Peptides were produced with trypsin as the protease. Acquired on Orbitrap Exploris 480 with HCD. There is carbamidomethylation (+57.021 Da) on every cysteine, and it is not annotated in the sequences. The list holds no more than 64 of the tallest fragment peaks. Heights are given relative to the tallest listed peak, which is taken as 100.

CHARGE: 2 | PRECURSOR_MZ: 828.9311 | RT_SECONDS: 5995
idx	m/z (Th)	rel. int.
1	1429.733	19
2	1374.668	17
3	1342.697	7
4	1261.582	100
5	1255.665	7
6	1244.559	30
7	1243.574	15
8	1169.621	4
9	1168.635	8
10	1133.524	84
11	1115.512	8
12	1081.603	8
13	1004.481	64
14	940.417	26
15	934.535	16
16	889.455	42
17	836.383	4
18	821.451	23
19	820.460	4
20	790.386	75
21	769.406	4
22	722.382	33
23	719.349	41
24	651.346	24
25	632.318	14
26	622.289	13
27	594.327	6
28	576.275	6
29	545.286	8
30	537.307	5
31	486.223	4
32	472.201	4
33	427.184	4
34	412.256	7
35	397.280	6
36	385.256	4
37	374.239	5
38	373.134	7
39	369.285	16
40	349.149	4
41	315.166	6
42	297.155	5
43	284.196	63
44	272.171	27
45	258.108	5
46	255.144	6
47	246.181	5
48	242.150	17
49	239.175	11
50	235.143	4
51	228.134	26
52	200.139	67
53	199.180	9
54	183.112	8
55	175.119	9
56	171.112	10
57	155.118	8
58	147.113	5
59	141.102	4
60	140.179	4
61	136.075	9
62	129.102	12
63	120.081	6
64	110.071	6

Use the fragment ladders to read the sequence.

Given a precursor m/z of 828.9311 and a charge of 2+, the neutral mass equals 1655.848 Da.

The y ions, taken from the C-terminus, build up from water plus a proton (19.018):
y1 147.113: +128.095 = K
y2 246.181: +99.068 = V
y3 374.239: +128.058 = Q
y4 537.307: +163.068 = Y
y5 594.327: +57.020 = G
y6 651.346: +57.019 = G
y7 722.382: +71.036 = A
y8 821.451: +99.069 = V
y9 934.535: +113.084 = L/I
y10 1081.603: +147.068 = F
y11 1168.635: +87.032 = S
y12 1255.665: +87.030 = S
y13 1342.697: +87.032 = S
y14 1429.733: +87.036 = S
From the last y ion to the intact peptide (MH+): 227.12 = a gap that could be A + R, or L/I + N, or Q + V

The b ladder begins at 1.007 (a proton) and is read from the N-terminus:
b2 228.134: +227.127 = a gap that could be A + R, or L/I + N, or Q + V
b3 315.166: +87.032 = S

Result: {227.127}SSSSFLVAGGYQVK, incomplete where a mass is shown. Each L may be isoleucine.

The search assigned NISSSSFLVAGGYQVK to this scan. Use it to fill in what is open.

NI accounts for the 227.127 gap (calc. 227.127).
Its calculated mass is 1655.852 Da, and the precursor gives 1655.848.

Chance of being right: 99%
Assignments:
- immonium F, 120.081
- y1-H2O, 129.102
- immonium Y, 136.075
- y1, 147.113
- a2, 200.139
- b2, 228.134
- y2, 246.181
- int. LVA, 284.196
- b3-H2O, 297.155
- b3, 315.166
- int. GYQ, 349.149
- y3, 374.239
- b5-NH3, 472.201
- y4, 537.307
- y5, 594.327
- y6, 651.346
- y7, 722.382
- y8, 821.451
- y9, 934.535
- y10, 1081.603
- y11, 1168.635
- y12, 1255.665
- y13, 1342.697
- y14, 1429.733